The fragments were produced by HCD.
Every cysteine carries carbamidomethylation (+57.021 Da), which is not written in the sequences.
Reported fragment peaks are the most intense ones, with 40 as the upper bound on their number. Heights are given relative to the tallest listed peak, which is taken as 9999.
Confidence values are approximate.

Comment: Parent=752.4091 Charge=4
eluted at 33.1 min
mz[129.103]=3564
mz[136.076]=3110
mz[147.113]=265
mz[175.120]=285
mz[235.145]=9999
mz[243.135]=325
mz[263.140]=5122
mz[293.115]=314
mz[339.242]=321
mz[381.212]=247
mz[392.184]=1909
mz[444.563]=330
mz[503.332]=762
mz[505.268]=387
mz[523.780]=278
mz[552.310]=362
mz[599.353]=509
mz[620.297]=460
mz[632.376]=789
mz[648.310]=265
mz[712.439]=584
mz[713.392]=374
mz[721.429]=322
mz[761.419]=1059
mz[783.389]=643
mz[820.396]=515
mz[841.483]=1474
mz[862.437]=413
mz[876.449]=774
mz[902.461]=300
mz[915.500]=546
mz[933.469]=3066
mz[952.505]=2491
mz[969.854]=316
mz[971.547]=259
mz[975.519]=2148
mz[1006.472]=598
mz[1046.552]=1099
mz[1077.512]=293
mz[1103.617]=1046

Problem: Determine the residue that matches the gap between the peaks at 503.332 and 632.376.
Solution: For a gap of 129.044, the match is glutamate (E), with residue mass 129.043.

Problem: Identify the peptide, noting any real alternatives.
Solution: VYELDKNLKPIKPM(ox)QFLGDEETVRK (high, 99%)

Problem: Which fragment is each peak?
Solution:
mz,ion
235.15,a2+
263.14,b2+
129.10,y1-H2O+
136.08,imm. Y
933.47,y8+
952.51,y16++
975.52,b8+
392.18,b3+
1046.55,y9+
761.42,y6+
1103.62,b9+
632.38,y5+
876.45,y7+
503.33,y4+
783.39,y13++
915.50,y23+++
620.30,b5+
862.44,b7+
505.27,b4+
552.31,b9++
243.14,internal EL
721.43,b12++
339.24,internal LKP
969.85,y24+++
293.12,internal YE
523.78,y9++
147.11,y1+
381.21,y6++